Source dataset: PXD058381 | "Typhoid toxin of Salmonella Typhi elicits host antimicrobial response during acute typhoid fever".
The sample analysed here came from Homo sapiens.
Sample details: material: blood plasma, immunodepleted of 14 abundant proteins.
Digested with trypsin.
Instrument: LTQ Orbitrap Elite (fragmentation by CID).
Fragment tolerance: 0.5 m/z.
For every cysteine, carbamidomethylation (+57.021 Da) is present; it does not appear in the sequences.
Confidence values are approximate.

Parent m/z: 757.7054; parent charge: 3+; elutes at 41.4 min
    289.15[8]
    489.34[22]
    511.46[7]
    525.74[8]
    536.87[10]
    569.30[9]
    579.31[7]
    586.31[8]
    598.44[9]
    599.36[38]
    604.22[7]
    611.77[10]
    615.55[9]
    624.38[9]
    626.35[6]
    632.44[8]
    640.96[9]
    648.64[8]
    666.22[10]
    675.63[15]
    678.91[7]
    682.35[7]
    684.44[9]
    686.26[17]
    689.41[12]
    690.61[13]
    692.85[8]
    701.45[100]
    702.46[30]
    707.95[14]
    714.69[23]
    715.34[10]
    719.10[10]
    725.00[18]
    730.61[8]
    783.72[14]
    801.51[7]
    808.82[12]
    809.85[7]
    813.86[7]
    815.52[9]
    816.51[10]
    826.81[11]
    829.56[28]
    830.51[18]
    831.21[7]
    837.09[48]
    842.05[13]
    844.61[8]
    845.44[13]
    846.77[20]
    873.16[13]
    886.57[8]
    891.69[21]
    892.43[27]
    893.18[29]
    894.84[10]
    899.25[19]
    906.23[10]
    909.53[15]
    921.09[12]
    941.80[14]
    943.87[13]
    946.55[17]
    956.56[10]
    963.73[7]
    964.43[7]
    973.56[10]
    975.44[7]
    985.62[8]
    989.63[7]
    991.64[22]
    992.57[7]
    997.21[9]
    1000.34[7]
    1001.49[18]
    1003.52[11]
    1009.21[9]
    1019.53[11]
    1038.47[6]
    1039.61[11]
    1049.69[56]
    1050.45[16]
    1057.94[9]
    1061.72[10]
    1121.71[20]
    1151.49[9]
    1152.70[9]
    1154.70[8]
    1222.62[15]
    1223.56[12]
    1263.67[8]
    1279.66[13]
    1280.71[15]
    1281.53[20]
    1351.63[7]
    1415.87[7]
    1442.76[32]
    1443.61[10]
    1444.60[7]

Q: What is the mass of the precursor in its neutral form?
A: Computed: 2270.094 Da. Method: (m/z − 1.00728) × 3.

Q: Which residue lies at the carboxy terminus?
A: Arginine (R).

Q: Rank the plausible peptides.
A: IRITDNMFCAGYKPDEGKR
How sure: 99%

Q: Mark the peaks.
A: y4 489.34, b5 599.36, y6-NH3 684.44, y6 701.45, y6 13C 702.46, y12²⁺ 714.69, a7 816.51, y7 829.56, y7 13C 830.51, y14²⁺ 837.09, b7 844.61, b16²⁺ 956.56, b8-H2O 973.56, b8 991.64, y17²⁺ 1001.49, b10 1222.62, b10 13C 1223.56, y11-NH3 1263.67, b11 1279.66, y11 1280.71, b12 1442.76, b12 13C 1443.61

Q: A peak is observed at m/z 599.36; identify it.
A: The m/z 599.36 peak is b5, meaning the first 5 residues (IRITD), charge 1+.

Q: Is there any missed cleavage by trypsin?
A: The count is 2, after R2 and K18.

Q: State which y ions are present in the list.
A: y4, y6, y7, y11, y12, y14 and y17.

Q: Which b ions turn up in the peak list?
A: b5, b7, b8, b10, b11, b12 and b16.